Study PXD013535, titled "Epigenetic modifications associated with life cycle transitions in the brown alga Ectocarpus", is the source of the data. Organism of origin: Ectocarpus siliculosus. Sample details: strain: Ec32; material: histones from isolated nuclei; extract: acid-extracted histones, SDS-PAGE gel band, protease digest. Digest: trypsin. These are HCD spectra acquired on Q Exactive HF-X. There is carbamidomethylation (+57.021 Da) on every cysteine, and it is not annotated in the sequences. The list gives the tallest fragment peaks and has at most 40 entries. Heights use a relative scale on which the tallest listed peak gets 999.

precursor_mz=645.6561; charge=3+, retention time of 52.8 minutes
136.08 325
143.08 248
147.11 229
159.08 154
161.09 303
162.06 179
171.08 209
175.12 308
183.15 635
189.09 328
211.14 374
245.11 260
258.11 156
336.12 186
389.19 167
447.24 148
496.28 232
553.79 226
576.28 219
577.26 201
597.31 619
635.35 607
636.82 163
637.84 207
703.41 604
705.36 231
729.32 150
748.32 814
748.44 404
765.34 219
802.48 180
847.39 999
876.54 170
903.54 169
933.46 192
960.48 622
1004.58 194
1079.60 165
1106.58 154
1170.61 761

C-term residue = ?
Lysine, i.e. K.

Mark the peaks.
  136.08 Y immonium
  147.11 y1
  161.09 a2
  171.08 b2-H2O
  183.15 internal PL-CO
  189.09 b2
  211.14 internal PL
  258.11 b3-H2O
  336.12 internal STM[+15.9949]
  389.19 internal M[+15.9949]LQ
  447.24 y3
  576.28 y4
  748.32 y6
  765.34 b7
  847.39 y7
  960.48 y8
  1170.61 y10

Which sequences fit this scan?
STSTM[+15.9949]LQPLIVGDEHYK
Estimated confidence: firm, 99%